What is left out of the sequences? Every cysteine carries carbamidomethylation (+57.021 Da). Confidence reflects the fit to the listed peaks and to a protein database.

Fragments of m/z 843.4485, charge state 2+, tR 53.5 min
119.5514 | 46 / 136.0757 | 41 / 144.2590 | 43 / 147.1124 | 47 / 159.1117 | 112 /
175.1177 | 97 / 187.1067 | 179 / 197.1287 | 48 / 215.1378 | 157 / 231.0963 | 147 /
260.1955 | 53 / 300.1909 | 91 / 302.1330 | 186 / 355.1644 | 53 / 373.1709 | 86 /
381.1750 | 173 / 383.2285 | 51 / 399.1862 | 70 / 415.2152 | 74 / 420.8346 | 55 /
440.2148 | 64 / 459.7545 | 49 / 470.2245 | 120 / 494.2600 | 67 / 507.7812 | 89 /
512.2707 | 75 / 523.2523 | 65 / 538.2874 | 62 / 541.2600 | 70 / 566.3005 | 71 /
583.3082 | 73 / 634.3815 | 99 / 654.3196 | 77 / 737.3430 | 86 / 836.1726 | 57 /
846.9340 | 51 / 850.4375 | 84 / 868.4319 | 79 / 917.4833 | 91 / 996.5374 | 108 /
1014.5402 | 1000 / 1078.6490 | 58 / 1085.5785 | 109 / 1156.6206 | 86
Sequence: SVITEAAPPADSSVTLK (prob. 0.99)
Mods: none
Chemical formula: C73H124N18O27
Precursor mass error: -3.5 ppm
Explained intensity: 68%
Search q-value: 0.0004
Protein: Pyruvate decarboxylase (cfp, A0A0K2GF34)
Protein positions: 347-363
Organism: Nitrospira moscoviensis
Precursor neutral mass: 1684.882 Da
Order not shown by the fragments: S1-V2, T4-E5, P9-D11, S12-T15
Annotation: {"y1": 147.1124, "y2": 260.1955, "y6": 634.3815, "y9": 917.4833, "y10": 1014.5402, "y10++": 507.7812, "y11": 1085.5785, "y12": 1156.6206, "b2": 187.1067, "b3": 300.1909, "y10-H2O": 996.5374, "b4-H2O": 383.2285, "b5-H2O": 512.2707, "b6-H2O": 583.3082, "a2": 159.1117, "internal IT-H2O": 197.1287, "internal IT": 215.1378, "internal TE": 231.0963, "internal TEA": 302.1330, "internal TEAA": 373.1709, "internal PPAD": 381.1750, "internal ITEA": 415.2152}

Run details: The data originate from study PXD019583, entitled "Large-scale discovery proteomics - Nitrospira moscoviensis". Sample origin: Nitrospira moscoviensis. Sample conditions: run type: fraction series; strain: M-1; genome: NZ_CP011801.1; material: cells; medium: NOB mineral salts medium with nitrite; setting: membrane bioreactor, steady state; extract: soluble protein fraction, high pH reversed-phase fractionated; fraction: high pH fraction 3. Proteolysis: trypsin. MS used: Q Exactive.